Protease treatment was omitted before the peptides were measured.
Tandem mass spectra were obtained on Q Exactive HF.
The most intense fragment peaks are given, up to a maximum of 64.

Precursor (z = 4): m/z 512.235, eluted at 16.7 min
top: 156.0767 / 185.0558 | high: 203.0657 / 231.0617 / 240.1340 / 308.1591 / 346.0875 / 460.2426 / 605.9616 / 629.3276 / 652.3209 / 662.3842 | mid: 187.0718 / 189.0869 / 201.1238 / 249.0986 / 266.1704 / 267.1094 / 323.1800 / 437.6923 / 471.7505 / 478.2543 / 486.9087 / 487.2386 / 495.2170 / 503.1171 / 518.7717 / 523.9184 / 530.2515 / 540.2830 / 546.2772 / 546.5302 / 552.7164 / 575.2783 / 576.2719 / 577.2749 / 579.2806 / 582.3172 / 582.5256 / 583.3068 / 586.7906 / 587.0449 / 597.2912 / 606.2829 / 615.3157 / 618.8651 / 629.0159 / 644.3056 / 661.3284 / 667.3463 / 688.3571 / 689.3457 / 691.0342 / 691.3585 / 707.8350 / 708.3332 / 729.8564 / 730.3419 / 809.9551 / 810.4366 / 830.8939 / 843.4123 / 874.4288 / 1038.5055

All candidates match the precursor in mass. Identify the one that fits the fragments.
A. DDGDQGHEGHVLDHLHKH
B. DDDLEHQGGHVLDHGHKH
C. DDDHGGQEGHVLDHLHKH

Option B: DDDLEHQGGHVLDHGHKH.

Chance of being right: 0.99
What each peak is:
y1+: 156.08
a2+: 203.07
b2+: 231.06
internal EH-H2O: 249.10
internal EH: 267.11
y5++: 308.16
internal GHK: 323.18
b3+: 346.09
y4-H2O+: 460.24
y8++: 471.75
y4+: 478.25
y13+++: 486.91
y13+++ M+1: 487.24
internal DLEH: 495.22
y9++: 540.28
b10++: 552.72
y11++: 597.29
y16+++: 605.96
y5+: 615.32
y17+++: 644.31
y12-H2O++: 652.32
y12++: 661.33
y13++: 729.86
y6+: 730.34
y7+: 843.41